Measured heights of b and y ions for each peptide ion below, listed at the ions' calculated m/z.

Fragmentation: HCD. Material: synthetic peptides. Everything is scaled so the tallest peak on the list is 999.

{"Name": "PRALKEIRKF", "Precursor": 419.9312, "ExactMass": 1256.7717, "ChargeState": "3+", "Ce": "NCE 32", "data": [[163.103, 20, "b3++"], [166.086, 310, "y1"], [219.645, 20, "b4++"], [254.161, 280, "b2"], [282.187, 180, "y4++"], [283.692, 160, "b5++"], [294.181, 90, "y2"], [325.198, 390, "b3"], [346.708, 70, "y5++"], [348.214, 300, "b6++"], [404.756, 30, "b7++"], [410.756, 80, "y6++"], [438.282, 769, "b4"], [450.282, 250, "y3"], [482.806, 110, "b8++"], [502.816, 30, "y8++"], [546.854, 210, "b9++"], [563.366, 829, "y4"], [566.377, 440, "b5"], [580.867, 40, "y9++"], [692.409, 999, "y5"], [695.420, 190, "b6"], [820.504, 130, "y6"]]}

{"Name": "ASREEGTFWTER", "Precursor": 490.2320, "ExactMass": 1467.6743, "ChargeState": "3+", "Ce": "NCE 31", "data": [[158.092, 30, "b3++"], [159.076, 20, "b2"], [175.119, 190, "y1"], [287.135, 30, "b5++"], [296.148, 60, "y4++"], [304.162, 100, "y2"], [315.178, 20, "b3"], [366.170, 10, "b7++"], [369.682, 40, "y5++"], [405.209, 789, "y3"], [444.220, 30, "b4"], [532.743, 20, "b9++"], [573.263, 150, "b5"], [591.289, 999, "y4"], [630.284, 150, "b6"], [655.810, 20, "y10++"], [699.326, 30, "y11++"], [731.332, 330, "b7"], [738.357, 210, "y5"], [839.405, 10, "y6"], [878.400, 180, "b8"]]}

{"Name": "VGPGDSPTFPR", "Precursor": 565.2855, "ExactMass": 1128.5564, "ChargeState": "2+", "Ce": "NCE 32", "data": [[157.097, 30, "b2"], [175.119, 150, "y1"], [272.172, 160, "y2"], [309.174, 40, "y5++"], [311.171, 30, "b4"], [419.240, 40, "y3"], [487.241, 999, "y9++"], [515.751, 310, "y10++"], [520.288, 60, "y4"], [617.341, 619, "y5"], [704.373, 599, "y6"], [819.400, 280, "y7"], [858.399, 50, "b9"], [876.421, 629, "y8"], [973.474, 120, "y9"], [1030.495, 120, "y10"]]}

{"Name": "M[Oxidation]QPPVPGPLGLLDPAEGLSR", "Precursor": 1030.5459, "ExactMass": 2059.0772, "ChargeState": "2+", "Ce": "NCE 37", "data": [[175.119, 30, "y1"], [262.151, 10, "y2"], [276.101, 70, "b2"], [373.154, 50, "b3"], [432.257, 100, "y4"], [470.207, 10, "b4"], [561.299, 10, "y5"], [569.275, 10, "b5"], [669.375, 20, "y13++"], [729.389, 999, "y7"], [746.412, 60, "y15++"], [844.416, 40, "y8"], [892.999, 90, "y18++"], [957.500, 40, "y9"], [1070.584, 20, "y10"], [1127.605, 60, "y11"], [1240.690, 10, "y12"], [1337.742, 30, "y13"], [1394.764, 30, "y14"], [1491.817, 270, "y15"], [1687.938, 20, "y17"], [1784.990, 10, "y18"]]}

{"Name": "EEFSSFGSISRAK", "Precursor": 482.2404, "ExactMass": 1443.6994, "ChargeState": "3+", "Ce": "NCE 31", "data": [[147.113, 80, "y1"], [218.150, 30, "y2"], [259.092, 100, "b2"], [287.687, 40, "y5++"], [331.203, 50, "y6++"], [359.714, 230, "y7++"], [374.251, 40, "y3"], [433.248, 450, "y8++"], [461.283, 320, "y4"], [476.764, 599, "y9++"], [520.280, 999, "y10++"], [574.367, 180, "y5"], [593.814, 500, "y11++"], [658.336, 40, "y12++"], [661.399, 200, "y6"], [718.421, 619, "y7"], [865.489, 130, "y8"], [952.521, 90, "y9"], [1039.553, 40, "y10"]]}

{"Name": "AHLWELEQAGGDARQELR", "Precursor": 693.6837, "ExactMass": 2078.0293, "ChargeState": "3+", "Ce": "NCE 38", "data": [[175.119, 240, "y1"], [209.103, 999, "b2"], [288.203, 260, "y2"], [322.187, 320, "b3"], [351.206, 10, "y5++"], [386.725, 240, "y6++"], [417.246, 20, "y3"], [501.260, 20, "y9++"], [508.267, 10, "b4"], [536.778, 30, "y10++"], [545.304, 50, "y4"], [600.808, 80, "y11++"], [637.309, 30, "b5"], [665.329, 40, "y12++"], [721.871, 110, "y13++"], [772.442, 90, "y6"], [786.392, 100, "y14++"], [879.436, 210, "b7"], [935.974, 170, "y16++"], [1001.512, 20, "y9"], [1072.549, 20, "y10"]]}

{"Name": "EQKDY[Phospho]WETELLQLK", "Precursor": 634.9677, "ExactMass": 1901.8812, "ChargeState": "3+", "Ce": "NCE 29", "data": [[147.113, 70, "y1"], [260.197, 300, "y2"], [388.255, 110, "y3"], [422.761, 100, "y7++"], [501.340, 509, "y4"], [530.195, 70, "b7++"], [614.424, 639, "y5"], [743.466, 579, "y6"], [744.260, 110, "b5"], [844.514, 999, "y7"], [930.339, 110, "b6"], [973.556, 220, "y8"]]}

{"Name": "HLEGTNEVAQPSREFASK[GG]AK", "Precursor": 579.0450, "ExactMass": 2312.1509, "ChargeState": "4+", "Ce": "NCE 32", "data": [[147.113, 150, "y1"], [183.111, 20, "y4+++"], [218.150, 190, "y2"], [251.150, 180, "b2"], [380.193, 70, "b3"], [391.177, 100, "b7++"], [412.223, 30, "y10+++"], [437.214, 60, "b4"], [440.712, 30, "b8++"], [460.288, 40, "y3"], [538.262, 90, "b5"], [547.320, 90, "y4"], [569.304, 40, "y9++"], [617.831, 999, "y10++"], [645.329, 20, "y17+++"], [652.305, 330, "b6"], [681.860, 180, "y11++"], [688.343, 40, "y18+++"], [717.378, 819, "y12++"], [766.913, 160, "y13++"], [781.348, 719, "b7"], [831.434, 30, "y14++"], [880.416, 60, "b8"], [888.455, 20, "y15++"], [894.468, 20, "y7"], [951.453, 50, "b9"], [1088.553, 60, "y19++"]]}

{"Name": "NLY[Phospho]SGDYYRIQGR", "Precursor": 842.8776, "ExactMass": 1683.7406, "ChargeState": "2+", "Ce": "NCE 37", "data": [[175.119, 160, "y1"], [228.134, 230, "b2"], [232.140, 170, "y2"], [360.199, 190, "y3"], [396.727, 50, "y6++"], [471.164, 90, "b3"], [473.283, 270, "y4"], [478.259, 999, "y7++"], [535.773, 70, "y8++"], [558.196, 20, "b4"], [564.283, 150, "y9++"], [607.799, 320, "y10++"], [629.384, 40, "y5"], [729.314, 100, "y11++"], [730.244, 30, "b6"], [785.856, 130, "y12++"], [792.448, 30, "y6"], [955.511, 80, "y7"], [1127.559, 10, "y9"], [1212.472, 30, "b9"], [1214.591, 30, "y10"], [1325.556, 10, "b10"], [1453.615, 10, "b11"], [1457.621, 20, "y11"], [1510.636, 10, "b12"]]}

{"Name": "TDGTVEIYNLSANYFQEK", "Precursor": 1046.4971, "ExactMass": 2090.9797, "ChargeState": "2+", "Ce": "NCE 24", "data": [[147.113, 70, "y1"], [217.082, 20, "b2"], [274.103, 40, "b3"], [276.155, 120, "y2"], [375.151, 200, "b4"], [404.214, 140, "y3"], [474.219, 150, "b5"], [551.282, 280, "y4"], [603.262, 320, "b6"], [714.346, 140, "y5"], [716.346, 250, "b7"], [828.389, 240, "y6"], [879.409, 110, "b8"], [899.426, 280, "y7"], [986.458, 849, "y8"], [993.452, 90, "b9"], [1099.542, 310, "y9"], [1106.536, 210, "b10"], [1193.568, 50, "b11"], [1213.585, 619, "y10"], [1376.648, 999, "y11"], [1378.649, 210, "b13"], [1489.732, 360, "y12"], [1541.712, 50, "b14"], [1618.775, 440, "y13"], [1717.843, 60, "y14"]]}

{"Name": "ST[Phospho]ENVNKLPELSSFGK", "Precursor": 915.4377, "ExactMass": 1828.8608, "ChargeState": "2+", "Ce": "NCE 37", "data": [[147.113, 110, "y1"], [204.134, 290, "y2"], [351.203, 170, "y3"], [438.235, 170, "y4"], [525.267, 230, "y5"], [638.351, 160, "y6"], [716.893, 40, "y13++"], [767.393, 40, "y7"], [864.446, 999, "y8"], [977.530, 300, "y9"], [1105.625, 130, "y10"], [1219.668, 220, "y11"], [1318.737, 60, "y12"]]}

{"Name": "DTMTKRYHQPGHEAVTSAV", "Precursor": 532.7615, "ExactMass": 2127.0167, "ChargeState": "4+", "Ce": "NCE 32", "data": [[118.086, 609, "y1"], [189.123, 110, "y2"], [217.082, 40, "b2"], [484.898, 60, "b12+++"], [517.248, 40, "b8++"], [527.912, 500, "b13+++"], [551.591, 999, "b14+++"], [581.277, 120, "b9++"], [584.614, 240, "b15+++"], [618.297, 80, "b16+++"], [647.307, 70, "b17+++"], [658.314, 30, "b11++"], [670.987, 20, "b18+++"], [726.844, 90, "b12++"], [791.365, 70, "b13++"], [826.884, 180, "b14++"], [876.418, 80, "b15++"], [896.429, 20, "b7"], [970.458, 10, "b17++"], [1161.547, 20, "b9"]]}